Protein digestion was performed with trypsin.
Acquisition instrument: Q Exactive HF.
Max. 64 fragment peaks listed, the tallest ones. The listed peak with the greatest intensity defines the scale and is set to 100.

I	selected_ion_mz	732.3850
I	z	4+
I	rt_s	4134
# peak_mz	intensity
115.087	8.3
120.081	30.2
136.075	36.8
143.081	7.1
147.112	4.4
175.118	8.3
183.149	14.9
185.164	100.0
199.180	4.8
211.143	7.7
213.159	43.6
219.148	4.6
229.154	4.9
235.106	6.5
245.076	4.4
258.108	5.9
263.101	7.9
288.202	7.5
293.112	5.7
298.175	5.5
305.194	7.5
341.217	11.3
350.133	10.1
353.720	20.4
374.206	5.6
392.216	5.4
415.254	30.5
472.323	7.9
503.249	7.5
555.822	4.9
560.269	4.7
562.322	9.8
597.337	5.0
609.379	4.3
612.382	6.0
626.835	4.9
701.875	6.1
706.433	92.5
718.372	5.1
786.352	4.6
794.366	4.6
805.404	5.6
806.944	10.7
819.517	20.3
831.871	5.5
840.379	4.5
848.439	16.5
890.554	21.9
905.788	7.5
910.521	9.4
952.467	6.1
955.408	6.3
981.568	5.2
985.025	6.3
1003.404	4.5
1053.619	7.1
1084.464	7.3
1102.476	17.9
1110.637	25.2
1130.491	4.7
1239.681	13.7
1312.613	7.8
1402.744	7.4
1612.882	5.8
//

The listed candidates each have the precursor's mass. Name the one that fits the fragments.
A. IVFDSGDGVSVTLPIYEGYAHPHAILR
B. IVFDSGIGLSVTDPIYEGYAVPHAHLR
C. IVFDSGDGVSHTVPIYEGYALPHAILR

Final answer: C, IVFDSGDGVSHTVPIYEGYALPHAILR.

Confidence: 0.99
Peak assignments:
y(1): 175.118
y(2): 288.202
y(4): 472.323
y(5): 609.379
y(5) 2+: 305.194
y(6): 706.433
y(6) 2+: 353.720
y(7): 819.517
y(8): 890.554
y(9): 1053.619
y(10): 1110.637
y(10) 2+: 555.822
y(11): 1239.681
y(12): 1402.744
y(12) 2+: 701.875
y(14): 1612.882
y(14) 2+: 806.944
b(2): 213.159
a(2): 185.164
internal PI-CO: 183.149
internal PI: 211.143
internal YA: 235.106
internal FD: 263.101
internal YE: 293.112
internal TVP: 298.175
internal FDS: 350.133
internal PIY: 374.206
internal PIYE: 503.249
internal PIYEG: 560.269
imm F: 120.081
imm Y: 136.075